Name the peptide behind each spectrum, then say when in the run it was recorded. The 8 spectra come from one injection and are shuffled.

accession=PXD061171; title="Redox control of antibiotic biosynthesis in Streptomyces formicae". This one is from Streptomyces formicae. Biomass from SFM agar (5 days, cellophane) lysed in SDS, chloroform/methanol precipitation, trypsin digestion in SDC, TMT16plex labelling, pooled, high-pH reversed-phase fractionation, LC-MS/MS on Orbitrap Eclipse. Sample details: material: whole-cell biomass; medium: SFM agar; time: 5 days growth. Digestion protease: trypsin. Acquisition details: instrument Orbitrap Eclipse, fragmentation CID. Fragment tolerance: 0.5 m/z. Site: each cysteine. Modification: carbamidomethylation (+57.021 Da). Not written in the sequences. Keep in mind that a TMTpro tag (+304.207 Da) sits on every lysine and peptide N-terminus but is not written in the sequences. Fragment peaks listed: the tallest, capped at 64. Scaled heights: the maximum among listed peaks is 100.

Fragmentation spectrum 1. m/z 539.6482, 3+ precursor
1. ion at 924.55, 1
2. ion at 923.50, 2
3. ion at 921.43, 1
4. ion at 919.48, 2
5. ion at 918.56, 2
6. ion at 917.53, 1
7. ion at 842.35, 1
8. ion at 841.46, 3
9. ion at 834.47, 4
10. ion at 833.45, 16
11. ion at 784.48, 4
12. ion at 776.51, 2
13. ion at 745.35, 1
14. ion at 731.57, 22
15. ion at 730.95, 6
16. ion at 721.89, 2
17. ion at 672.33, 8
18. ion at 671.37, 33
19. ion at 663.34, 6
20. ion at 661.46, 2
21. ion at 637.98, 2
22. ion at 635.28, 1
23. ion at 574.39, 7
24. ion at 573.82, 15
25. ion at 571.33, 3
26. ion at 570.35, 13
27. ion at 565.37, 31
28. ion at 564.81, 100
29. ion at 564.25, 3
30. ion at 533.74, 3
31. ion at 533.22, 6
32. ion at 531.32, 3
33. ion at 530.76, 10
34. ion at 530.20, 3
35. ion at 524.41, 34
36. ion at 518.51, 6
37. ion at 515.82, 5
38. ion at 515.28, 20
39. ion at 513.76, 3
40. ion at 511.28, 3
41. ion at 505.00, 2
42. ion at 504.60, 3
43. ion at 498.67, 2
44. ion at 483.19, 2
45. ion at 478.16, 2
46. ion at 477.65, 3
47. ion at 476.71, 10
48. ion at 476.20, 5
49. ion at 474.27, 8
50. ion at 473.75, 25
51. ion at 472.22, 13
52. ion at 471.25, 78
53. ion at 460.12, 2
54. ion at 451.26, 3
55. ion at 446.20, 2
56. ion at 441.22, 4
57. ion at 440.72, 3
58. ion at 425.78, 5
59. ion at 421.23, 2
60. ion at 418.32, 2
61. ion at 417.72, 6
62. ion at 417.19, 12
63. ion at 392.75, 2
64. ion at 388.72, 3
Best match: TAADLGITVPQAR (confident)
Marked peaks: 417.19 is b6++, 471.25 is y4, 472.22 is y4 isotope, 473.75 is b7++, 515.28 is b8-H2O++, 524.41 is b8++, 564.81 is b9-H2O++, 570.35 is y5, 571.33 is y5 isotope, 573.82 is b9++, 663.34 is b4, 671.37 is y6, 672.33 is y6 isotope, 776.51 is b5, 784.48 is y7, 833.45 is b6, 834.47 is b6 isotope, 841.46 is y8, 842.35 is y8 isotope
RT (min): 67.2

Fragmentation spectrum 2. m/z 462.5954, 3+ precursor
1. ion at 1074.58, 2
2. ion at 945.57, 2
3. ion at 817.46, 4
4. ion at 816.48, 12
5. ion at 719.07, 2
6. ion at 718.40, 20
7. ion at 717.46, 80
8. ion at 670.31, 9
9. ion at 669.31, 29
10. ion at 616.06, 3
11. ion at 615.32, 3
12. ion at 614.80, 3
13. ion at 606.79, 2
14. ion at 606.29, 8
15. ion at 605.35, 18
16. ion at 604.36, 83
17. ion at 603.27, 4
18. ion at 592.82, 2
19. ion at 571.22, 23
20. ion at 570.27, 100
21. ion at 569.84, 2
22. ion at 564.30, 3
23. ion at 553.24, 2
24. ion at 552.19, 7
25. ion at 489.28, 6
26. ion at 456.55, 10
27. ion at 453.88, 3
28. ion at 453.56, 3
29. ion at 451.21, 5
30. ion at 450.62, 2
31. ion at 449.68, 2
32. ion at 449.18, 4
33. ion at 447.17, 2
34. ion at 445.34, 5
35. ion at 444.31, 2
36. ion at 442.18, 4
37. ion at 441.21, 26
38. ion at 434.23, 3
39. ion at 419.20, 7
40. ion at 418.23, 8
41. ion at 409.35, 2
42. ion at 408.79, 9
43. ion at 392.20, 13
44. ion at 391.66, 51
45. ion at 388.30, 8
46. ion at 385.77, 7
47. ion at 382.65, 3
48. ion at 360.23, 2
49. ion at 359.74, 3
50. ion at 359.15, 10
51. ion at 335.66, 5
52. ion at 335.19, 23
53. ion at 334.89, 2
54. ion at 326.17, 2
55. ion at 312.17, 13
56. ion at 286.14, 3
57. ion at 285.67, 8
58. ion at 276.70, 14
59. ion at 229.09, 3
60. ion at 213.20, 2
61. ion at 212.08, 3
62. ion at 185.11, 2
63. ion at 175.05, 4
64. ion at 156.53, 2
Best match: IADLVEEHR (confident)
Marked peaks: 175.05 is y1, 276.70 is y4-H2O++, 285.67 is y4++, 312.17 is y2, 335.19 is y5++, 359.15 is b4++, 391.66 is y6++, 408.79 is b5++, 418.23 is b1, 441.21 is y3, 442.18 is y3 isotope, 449.18 is y7++, 456.55 is prec-H2O+++, 489.28 is b2, 570.27 is y4, 571.22 is y4 isotope, 604.36 is b3, 605.35 is b3 isotope, 669.31 is y5, 670.31 is y5 isotope, 717.46 is b4, 718.40 is b4 isotope, 816.48 is b5, 817.46 is b5 isotope, 945.57 is b6, 1074.58 is b7
RT (min): 64.9

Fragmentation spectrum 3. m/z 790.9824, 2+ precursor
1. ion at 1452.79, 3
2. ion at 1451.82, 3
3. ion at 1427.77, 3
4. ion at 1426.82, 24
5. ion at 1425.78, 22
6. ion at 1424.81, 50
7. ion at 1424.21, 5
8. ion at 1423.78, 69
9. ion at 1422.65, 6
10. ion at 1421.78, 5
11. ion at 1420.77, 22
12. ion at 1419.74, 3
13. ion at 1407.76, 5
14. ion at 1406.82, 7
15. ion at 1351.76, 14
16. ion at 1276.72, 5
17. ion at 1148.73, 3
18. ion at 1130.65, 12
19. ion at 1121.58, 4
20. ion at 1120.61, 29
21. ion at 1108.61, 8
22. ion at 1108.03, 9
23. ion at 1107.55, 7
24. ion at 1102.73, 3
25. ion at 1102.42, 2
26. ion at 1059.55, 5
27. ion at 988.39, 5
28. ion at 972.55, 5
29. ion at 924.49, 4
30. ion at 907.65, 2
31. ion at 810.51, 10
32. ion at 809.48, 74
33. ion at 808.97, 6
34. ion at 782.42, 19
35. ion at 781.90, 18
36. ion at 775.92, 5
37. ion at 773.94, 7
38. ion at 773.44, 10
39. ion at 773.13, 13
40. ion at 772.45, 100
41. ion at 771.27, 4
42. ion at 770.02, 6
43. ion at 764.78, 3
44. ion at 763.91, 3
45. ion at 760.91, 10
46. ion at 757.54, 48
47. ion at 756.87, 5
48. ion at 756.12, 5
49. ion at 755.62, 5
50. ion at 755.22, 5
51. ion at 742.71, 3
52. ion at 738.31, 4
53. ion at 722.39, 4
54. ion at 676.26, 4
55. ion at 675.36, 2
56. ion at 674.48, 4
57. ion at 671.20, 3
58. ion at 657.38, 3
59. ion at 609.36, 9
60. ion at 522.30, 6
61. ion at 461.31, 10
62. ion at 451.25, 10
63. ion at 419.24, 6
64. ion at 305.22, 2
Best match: RPVDSISAK (confident)
Marked peaks: 451.25 is y1, 461.31 is b1, 522.30 is y2, 609.36 is y3, 657.38 is b3, 722.39 is y4, 772.45 is b4, 781.90 is prec-H2O++, 809.48 is y5, 810.51 is y5 isotope, 924.49 is y6, 972.55 is b6, 1059.55 is b7, 1120.61 is y8, 1121.58 is y8 isotope, 1130.65 is b8
RT (min): 48.9

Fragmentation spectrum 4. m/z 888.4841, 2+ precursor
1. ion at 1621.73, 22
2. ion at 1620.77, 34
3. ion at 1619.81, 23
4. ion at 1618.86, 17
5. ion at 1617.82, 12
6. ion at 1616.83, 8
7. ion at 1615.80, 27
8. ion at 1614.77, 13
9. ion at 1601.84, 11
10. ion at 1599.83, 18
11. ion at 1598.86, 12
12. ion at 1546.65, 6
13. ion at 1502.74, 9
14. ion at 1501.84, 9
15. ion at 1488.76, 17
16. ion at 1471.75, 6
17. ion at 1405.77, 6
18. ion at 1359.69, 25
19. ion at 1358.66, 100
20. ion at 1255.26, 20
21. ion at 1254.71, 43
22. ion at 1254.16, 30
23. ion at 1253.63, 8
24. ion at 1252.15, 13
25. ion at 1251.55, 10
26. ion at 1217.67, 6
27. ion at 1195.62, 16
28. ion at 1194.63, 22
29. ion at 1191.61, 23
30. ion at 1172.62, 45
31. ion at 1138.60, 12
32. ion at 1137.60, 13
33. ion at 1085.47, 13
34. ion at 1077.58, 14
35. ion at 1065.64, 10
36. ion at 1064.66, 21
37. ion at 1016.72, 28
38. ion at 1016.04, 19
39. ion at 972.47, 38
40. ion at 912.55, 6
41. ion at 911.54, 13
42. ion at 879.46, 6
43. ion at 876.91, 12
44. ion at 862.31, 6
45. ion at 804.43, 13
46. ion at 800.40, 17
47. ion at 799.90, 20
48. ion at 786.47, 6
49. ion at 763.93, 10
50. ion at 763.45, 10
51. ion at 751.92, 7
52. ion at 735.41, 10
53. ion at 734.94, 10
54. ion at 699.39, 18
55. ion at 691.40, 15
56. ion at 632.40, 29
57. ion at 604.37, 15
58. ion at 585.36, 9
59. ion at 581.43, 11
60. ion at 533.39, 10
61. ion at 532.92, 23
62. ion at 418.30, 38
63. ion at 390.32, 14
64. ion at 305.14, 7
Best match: IWSLGSENPAELR (confident)
Marked peaks: 390.32 is a1, 418.30 is b1, 585.36 is y5, 604.37 is b2, 691.40 is b3, 699.39 is y6, 786.47 is b4-H2O, 804.43 is b4, 879.46 is prec-H2O++, 972.47 is y9, 1077.58 is b7, 1085.47 is y10, 1172.62 is y11, 1191.61 is b8, 1358.66 is y12, 1471.75 is b11-NH3, 1488.76 is b11, 1601.84 is b12
RT (min): 83.5

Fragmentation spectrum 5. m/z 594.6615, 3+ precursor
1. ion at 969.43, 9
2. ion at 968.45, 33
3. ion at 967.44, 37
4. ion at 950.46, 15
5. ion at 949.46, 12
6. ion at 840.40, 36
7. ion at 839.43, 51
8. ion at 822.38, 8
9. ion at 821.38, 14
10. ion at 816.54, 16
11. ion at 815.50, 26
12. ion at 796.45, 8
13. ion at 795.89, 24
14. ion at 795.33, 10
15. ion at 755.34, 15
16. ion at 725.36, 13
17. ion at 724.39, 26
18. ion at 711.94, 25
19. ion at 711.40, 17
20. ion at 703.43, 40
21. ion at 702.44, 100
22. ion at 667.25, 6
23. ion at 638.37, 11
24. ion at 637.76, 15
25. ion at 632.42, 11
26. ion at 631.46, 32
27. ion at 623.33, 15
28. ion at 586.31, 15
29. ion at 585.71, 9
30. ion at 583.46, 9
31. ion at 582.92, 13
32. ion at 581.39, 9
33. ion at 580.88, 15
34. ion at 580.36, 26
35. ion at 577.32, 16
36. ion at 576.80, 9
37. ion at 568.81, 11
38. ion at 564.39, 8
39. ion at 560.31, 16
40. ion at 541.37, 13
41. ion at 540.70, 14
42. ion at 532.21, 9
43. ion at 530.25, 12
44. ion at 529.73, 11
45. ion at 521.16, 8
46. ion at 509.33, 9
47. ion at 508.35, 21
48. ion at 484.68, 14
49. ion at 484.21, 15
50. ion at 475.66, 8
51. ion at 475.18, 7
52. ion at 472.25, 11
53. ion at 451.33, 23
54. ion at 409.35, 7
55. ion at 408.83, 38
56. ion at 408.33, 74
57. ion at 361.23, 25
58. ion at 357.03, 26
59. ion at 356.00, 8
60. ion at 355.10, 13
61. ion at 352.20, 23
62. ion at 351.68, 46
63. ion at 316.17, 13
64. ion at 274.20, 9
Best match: ALAAALQDTDFSVR (confident)
Marked peaks: 274.20 is y2, 361.23 is y3, 408.33 is b6++, 475.18 is y8-H2O++, 484.21 is y8++, 508.35 is y4, 509.33 is y4 isotope, 529.73 is b8++, 540.70 is y9++, 560.31 is b3, 580.36 is b9++, 623.33 is y5, 631.46 is b4, 632.42 is b4 isotope, 637.76 is b10++, 702.44 is b5, 703.43 is b5 isotope, 711.40 is b11++, 724.39 is y6, 725.36 is y6 isotope, 815.50 is b6, 816.54 is b6 isotope, 839.43 is y7, 967.44 is y8
RT (min): 86.4

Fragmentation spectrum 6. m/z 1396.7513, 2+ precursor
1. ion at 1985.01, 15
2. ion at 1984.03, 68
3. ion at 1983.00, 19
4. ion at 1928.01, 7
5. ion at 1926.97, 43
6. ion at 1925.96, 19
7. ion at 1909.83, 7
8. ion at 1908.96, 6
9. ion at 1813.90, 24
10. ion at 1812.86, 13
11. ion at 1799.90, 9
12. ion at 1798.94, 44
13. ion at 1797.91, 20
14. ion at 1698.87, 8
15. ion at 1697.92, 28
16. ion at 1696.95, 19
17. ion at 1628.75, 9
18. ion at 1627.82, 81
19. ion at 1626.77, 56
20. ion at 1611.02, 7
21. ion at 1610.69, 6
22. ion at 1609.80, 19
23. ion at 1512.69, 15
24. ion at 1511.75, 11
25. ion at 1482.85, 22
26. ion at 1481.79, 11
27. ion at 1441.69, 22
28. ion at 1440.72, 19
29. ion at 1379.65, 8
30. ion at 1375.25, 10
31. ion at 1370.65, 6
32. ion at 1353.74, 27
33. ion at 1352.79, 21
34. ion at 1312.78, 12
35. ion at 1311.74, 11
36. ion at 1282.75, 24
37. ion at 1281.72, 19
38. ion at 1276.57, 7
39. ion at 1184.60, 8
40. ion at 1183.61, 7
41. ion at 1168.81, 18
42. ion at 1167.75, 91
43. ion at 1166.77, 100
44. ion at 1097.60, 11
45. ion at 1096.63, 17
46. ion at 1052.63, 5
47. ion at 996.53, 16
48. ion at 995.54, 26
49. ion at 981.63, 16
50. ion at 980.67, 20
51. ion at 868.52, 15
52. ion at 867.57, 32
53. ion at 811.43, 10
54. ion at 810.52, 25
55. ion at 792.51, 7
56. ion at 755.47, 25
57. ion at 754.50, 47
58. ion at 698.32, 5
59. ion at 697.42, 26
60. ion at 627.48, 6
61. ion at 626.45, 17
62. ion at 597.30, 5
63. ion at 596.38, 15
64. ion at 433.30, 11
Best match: QYTLGQTSQEADWLIGAGLLAPR (confident)
Marked peaks: 433.30 is b1, 596.38 is b2, 597.30 is b2 isotope, 626.45 is y6, 627.48 is y6 isotope, 697.42 is b3 or y7, 754.50 is y8, 755.47 is y8 isotope, 792.51 is b4-H2O, 810.52 is b4, 811.43 is b4 isotope, 867.57 is y9, 868.52 is y9 isotope, 980.67 is y10, 995.54 is b6, 996.53 is b6 isotope, 1096.63 is b7, 1097.60 is b7 isotope, 1166.77 is y11, 1167.75 is y11 isotope, 1183.61 is b8, 1281.72 is y12, 1311.74 is b9, 1352.79 is y13, 1440.72 is b10, 1481.79 is y14, 1511.75 is b11, 1609.80 is y15 or b12-NH3, 1626.77 is b12, 1696.95 is y16, 1797.91 is y17, 1812.86 is b13, 1925.96 is b14 or y18, 1983.00 is y19
RT (min): 101.2

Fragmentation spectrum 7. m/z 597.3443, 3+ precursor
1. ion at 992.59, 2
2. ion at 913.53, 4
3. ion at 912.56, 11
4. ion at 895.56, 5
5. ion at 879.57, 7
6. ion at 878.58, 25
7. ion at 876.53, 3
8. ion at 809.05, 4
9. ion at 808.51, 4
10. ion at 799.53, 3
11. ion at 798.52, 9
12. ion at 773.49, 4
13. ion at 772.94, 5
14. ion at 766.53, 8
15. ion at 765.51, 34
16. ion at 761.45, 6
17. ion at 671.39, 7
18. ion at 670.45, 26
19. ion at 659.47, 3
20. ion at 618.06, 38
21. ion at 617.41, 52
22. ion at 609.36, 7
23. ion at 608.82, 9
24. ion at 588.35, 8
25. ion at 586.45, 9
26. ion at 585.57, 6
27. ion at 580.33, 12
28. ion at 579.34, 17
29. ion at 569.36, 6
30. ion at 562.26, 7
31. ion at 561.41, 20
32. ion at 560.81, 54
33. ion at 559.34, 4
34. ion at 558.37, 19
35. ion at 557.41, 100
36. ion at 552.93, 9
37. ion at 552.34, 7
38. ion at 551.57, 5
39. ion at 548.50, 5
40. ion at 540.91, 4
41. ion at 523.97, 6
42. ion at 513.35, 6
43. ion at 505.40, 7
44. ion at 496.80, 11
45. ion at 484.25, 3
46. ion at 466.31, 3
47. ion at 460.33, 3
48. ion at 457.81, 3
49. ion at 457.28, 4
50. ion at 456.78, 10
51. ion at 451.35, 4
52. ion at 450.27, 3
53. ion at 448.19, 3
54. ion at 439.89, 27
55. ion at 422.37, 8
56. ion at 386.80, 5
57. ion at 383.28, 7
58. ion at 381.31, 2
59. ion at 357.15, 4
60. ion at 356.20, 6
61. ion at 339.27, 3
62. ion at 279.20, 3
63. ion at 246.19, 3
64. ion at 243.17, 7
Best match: IEAFINQLPDVAR (confident)
Marked peaks: 246.19 is y2, 439.89 is b5++, 456.78 is y8++, 460.33 is y4, 496.80 is b6++, 513.35 is y9++, 557.41 is y5, 558.37 is y5 isotope, 560.81 is b7++, 617.41 is b8++, 670.45 is y6, 671.39 is y6 isotope, 765.51 is b4, 766.53 is b4 isotope, 798.52 is y7, 808.51 is b12++, 878.58 is b5, 879.57 is b5 isotope, 912.56 is y8, 913.53 is y8 isotope, 992.59 is b6
RT (min): 97.0

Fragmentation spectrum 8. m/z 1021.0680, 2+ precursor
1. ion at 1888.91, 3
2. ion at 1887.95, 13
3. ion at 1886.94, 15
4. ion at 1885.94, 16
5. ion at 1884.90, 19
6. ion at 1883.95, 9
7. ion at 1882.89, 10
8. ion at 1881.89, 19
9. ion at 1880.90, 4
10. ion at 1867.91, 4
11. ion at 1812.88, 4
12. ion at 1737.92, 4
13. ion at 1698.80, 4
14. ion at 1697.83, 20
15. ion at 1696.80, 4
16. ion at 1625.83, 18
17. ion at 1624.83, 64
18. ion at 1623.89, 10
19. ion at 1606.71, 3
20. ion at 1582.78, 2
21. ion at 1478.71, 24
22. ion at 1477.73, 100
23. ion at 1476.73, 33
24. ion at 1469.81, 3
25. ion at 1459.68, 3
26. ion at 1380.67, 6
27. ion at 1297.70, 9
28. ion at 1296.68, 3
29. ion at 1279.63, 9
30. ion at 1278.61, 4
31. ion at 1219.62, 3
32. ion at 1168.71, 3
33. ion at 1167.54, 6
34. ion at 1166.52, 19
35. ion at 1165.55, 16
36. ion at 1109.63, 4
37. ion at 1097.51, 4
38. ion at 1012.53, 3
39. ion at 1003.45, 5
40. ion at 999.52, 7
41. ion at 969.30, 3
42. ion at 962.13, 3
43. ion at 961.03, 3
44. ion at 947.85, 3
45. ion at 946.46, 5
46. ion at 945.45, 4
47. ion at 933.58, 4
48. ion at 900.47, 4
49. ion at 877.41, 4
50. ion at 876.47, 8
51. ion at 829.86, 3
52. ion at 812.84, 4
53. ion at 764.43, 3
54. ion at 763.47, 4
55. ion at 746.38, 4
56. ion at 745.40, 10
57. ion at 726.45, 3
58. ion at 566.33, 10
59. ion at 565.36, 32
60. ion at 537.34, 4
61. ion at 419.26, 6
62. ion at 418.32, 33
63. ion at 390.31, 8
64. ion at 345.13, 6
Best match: LFPTLGYAETALDAVR (confident)
Marked peaks: 345.13 is y3, 390.31 is a1, 418.32 is b1, 419.26 is b1 isotope, 537.34 is a2, 565.36 is b2, 566.33 is b2 isotope, 745.40 is y7 or b4-H2O, 763.47 is b4, 876.47 is b5, 877.41 is b5 isotope, 933.58 is b6, 945.45 is y9, 1165.55 is y11, 1279.63 is b9-NH3, 1296.68 is b9, 1380.67 is b10-NH3, 1459.68 is y14-NH3, 1476.73 is y14, 1606.71 is y15-NH3, 1623.89 is y15, 1696.80 is b13
RT (min): 102.9